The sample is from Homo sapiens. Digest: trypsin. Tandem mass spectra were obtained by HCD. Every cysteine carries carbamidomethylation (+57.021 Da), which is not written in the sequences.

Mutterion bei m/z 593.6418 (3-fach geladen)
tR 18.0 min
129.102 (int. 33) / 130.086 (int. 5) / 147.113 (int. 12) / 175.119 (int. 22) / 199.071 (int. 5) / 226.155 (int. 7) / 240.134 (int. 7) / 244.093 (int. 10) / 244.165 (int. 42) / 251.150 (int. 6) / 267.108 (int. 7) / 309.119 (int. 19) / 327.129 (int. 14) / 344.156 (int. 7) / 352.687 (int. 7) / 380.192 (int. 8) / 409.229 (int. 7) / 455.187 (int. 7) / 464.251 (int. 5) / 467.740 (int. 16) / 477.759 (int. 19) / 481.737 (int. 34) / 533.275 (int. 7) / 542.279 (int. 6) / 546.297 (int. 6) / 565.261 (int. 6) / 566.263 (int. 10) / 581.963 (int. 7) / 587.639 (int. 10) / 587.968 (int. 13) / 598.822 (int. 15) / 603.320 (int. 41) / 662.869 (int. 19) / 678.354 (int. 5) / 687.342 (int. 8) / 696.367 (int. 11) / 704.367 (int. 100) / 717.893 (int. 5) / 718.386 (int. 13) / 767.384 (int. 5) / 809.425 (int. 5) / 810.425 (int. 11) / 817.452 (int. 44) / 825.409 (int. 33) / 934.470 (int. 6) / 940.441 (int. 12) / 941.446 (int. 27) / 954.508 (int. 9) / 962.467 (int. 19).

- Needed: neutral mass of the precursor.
  First m/z − 1.00728, then × 3: 1777.904 Da.

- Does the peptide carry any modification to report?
  Yes. What should be reported: cyclisation to pyroglutamate on the N-terminus.

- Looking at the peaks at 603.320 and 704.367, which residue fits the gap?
  A difference of 101.047 is observed; it matches threonine (T), residue mass 101.048.

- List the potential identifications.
  1. (pyro)-QSQQKLEHLTGNKER (confident)

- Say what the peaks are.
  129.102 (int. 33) n/a / 130.086 (int. 5) n/a / 147.113 (int. 12) n/a / 175.119 (int. 22) y1 / 199.071 (int. 5) b2 / 226.155 (int. 7) n/a / 240.134 (int. 7) n/a / 244.093 (int. 10) n/a / 244.165 (int. 42) n/a / 251.150 (int. 6) int HL / 267.108 (int. 7) int EH / 309.119 (int. 19) b3-H2O / 327.129 (int. 14) b3 / 344.156 (int. 7) int SQQ / 352.687 (int. 7) y6++ / 380.192 (int. 8) int LEH / 409.229 (int. 7) y7++ / 455.187 (int. 7) b4 / 464.251 (int. 5) n/a / 467.740 (int. 16) n/a / 477.759 (int. 19) y8++ / 481.737 (int. 34) b8++ / 533.275 (int. 7) y9-H2O++ / 542.279 (int. 6) y9++ / 546.297 (int. 6) y4 / 565.261 (int. 6) n/a / 566.263 (int. 10) n/a / 581.963 (int. 7) n/a / 587.639 (int. 10) precursor-H2O+++ / 587.968 (int. 13) precursor-NH3+++ / 598.822 (int. 15) y10++ / 603.320 (int. 41) y5 / 662.869 (int. 19) y11++ / 678.354 (int. 5) b6-H2O / 687.342 (int. 8) y6-NH3 / 696.367 (int. 11) b6 / 704.367 (int. 100) y6 / 717.893 (int. 5) y12-H2O++ / 718.386 (int. 13) y12-NH3++ / 767.384 (int. 5) n/a / 809.425 (int. 5) n/a / 810.425 (int. 11) n/a / 817.452 (int. 44) y7 / 825.409 (int. 33) b7 / 934.470 (int. 6) a8 / 940.441 (int. 12) n/a / 941.446 (int. 27) n/a / 954.508 (int. 9) y8 / 962.467 (int. 19) b8.

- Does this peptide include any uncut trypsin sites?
  Cleavage was missed after K5 and K13, for a total of 2.